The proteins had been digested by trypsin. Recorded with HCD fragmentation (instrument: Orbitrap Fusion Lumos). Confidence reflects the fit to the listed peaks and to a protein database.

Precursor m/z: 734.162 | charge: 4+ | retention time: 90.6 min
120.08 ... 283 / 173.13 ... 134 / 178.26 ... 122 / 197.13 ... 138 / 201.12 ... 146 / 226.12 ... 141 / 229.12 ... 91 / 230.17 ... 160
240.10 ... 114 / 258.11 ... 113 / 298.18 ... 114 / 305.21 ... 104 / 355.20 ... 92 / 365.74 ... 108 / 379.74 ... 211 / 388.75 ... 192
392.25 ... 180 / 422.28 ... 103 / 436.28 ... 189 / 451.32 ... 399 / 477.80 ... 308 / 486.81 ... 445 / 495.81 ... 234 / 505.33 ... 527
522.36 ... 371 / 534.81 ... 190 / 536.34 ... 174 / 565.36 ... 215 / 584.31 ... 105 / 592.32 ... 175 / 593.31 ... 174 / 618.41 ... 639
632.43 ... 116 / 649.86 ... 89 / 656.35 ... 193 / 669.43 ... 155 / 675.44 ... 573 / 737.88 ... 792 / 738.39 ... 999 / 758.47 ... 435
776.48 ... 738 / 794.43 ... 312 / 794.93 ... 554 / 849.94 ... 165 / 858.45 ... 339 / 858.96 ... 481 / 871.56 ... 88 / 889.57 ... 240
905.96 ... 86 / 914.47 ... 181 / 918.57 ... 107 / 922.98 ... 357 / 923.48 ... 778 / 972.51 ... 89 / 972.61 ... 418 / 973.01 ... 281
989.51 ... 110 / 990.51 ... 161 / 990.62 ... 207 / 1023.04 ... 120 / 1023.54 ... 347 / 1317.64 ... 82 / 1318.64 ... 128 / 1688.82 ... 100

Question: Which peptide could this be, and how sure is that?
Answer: [TMTpro]-SILGTLTVEQIYQDRDQFAK[TMTpro]
Estimated confidence: near certain, 99%

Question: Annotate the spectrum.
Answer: y1+ at 451.32, y2+ at 522.36, y3+ at 669.43, y6++ at 534.81, y7++ at 592.32, y8++ at 656.35, y9++ at 737.88, y10++ at 794.43, y11++ at 858.45, y12++ at 922.98, y13++ at 972.51, y14++ at 1023.04, b1+ at 392.25, b2+ at 505.33, b3+ at 618.41, b4+ at 675.44, b5+ at 776.48, b6+ at 889.57, b7+ at 990.62, y11-NH3++ at 849.94, y12-NH3++ at 914.47, b5-H2O+ at 758.47, b6-H2O+ at 871.56, b7-H2O+ at 972.61, internal TV-CO at 173.13, internal TV at 201.12, internal VE at 229.12, internal EQ-H2O at 240.10, internal EQ at 258.11, imm F at 120.08, intact tag at 305.21, y9++ M+1 at 738.39, y10++ M+1 at 794.93, y11++ M+1 at 858.96, y12++ M+1 at 923.48